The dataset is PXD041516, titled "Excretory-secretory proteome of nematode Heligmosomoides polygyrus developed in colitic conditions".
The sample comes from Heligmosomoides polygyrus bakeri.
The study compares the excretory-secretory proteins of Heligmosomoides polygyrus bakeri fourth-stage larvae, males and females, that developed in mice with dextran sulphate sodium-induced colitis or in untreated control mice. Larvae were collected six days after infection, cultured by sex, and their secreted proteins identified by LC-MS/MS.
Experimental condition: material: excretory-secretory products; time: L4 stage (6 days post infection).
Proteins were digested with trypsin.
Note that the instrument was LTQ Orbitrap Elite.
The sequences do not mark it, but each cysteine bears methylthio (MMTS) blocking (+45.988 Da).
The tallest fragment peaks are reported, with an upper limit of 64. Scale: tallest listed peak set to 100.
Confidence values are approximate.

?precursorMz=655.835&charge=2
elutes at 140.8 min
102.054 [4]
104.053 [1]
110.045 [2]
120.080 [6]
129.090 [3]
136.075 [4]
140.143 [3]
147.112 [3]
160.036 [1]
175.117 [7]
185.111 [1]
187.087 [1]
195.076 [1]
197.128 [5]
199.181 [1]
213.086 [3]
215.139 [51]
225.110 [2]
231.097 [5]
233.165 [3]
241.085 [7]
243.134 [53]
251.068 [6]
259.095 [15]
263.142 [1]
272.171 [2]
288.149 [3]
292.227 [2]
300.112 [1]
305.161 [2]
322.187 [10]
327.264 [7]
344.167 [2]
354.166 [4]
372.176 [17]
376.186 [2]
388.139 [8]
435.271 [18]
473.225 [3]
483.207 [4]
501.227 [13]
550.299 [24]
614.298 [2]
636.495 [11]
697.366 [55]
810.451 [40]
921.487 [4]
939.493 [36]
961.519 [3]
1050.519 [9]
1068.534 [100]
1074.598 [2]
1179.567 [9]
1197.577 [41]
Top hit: IQ[Deamidated]EELFDIFR, confident
Modifications: deamidation on Q2
Formula: C61H91N13O19
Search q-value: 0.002
Observed mass: 1309.655 Da
Residues the ladder does not order: none
Annotation:
  102.054 imm E
  120.080 imm F
  175.117 y1
  215.139 a2
  243.134 b2
  305.161 y2-NH3
  322.187 y2
  354.166 b3-H2O
  372.176 b3
  376.186 int LFD
  435.271 y3
  483.207 b4-H2O
  550.299 y4
  614.298 b5
  697.366 y5
  810.451 y6
  921.487 y7-H2O
  939.493 y7
  1050.519 y8-H2O
  1068.534 y8
  1179.567 y9-H2O
  1197.577 y9